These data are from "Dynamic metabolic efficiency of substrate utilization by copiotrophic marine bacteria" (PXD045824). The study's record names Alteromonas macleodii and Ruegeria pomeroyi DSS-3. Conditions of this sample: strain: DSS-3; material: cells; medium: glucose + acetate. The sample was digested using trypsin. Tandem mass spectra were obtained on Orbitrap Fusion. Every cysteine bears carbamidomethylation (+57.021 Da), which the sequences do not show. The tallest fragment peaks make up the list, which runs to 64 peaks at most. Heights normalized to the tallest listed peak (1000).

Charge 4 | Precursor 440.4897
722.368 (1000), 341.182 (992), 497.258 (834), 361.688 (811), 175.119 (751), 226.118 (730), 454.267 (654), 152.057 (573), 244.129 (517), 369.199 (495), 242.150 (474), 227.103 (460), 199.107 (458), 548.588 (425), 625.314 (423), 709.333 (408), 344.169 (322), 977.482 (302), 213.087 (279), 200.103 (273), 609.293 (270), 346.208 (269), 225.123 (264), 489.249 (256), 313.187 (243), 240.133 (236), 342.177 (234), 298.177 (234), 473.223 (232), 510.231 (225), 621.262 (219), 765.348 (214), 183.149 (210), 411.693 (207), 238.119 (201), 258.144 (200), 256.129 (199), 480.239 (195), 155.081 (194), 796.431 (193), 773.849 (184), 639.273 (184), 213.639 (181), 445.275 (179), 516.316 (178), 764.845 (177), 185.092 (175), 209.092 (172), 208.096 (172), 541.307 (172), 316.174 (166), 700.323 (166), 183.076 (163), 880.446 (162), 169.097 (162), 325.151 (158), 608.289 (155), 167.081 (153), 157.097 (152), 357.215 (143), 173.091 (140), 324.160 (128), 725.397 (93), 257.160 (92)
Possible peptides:
1. LQAAAQKAPSAPQQGHR	confident, 99%
Modified residues: none | Calculated monoisotopic mass: 1757.9285 Da | Precursor mass error: +0.7 ppm | Bond coverage: 9 of 16 | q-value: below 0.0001 | From protein: Cell division protein FtsZ (ftsZ, Q5LU54) | Location: 452-468 | Precursor neutral mass: 1757.930 Da
Peak identities:
722.368 (1000) y6, 341.182 (992) ?, 497.258 (834) y4, 361.688 (811) y6++, 175.119 (751) y1, 226.118 (730) ?, 454.267 (654) ?, 152.057 (573) ?, 244.129 (517) ?, 369.199 (495) y3, 242.150 (474) b2, 227.103 (460) ?, 199.107 (458) ?, 548.588 (425) ?, 625.314 (423) y5, 709.333 (408) ?, 344.169 (322) ?, 977.482 (302) y9, 213.087 (279) ?, 200.103 (273) ?, 609.293 (270) ?, 346.208 (269) ?, 225.123 (264) b2-NH3, 489.249 (256) y9++, 313.187 (243) b3, 240.133 (236) ?, 342.177 (234) internal QAAA, 298.177 (234) ?, 473.223 (232) ?, 510.231 (225) ?, 621.262 (219) ?, 765.348 (214) ?, 183.149 (210) ?, 411.693 (207) ?, 238.119 (201) internal APS-H2O, 258.144 (200) ?, 256.129 (199) internal APS, 480.239 (195) ?, 155.081 (194) ?, 796.431 (193) ?, 773.849 (184) ?, 639.273 (184) ?, 213.639 (181) ?, 445.275 (179) ?, 516.316 (178) ?, 764.845 (177) ?, 185.092 (175) ?, 209.092 (172) ?, 208.096 (172) ?, 541.307 (172) ?, 316.174 (166) ?, 700.323 (166) ?, 183.076 (163) ?, 880.446 (162) y8, 169.097 (162) ?, 325.151 (158) ?, 608.289 (155) y5-NH3, 167.081 (153) ?, 157.097 (152) ?, 357.215 (143) ?, 173.091 (140) ?, 324.160 (128) ?, 725.397 (93) ?, 257.160 (92) ?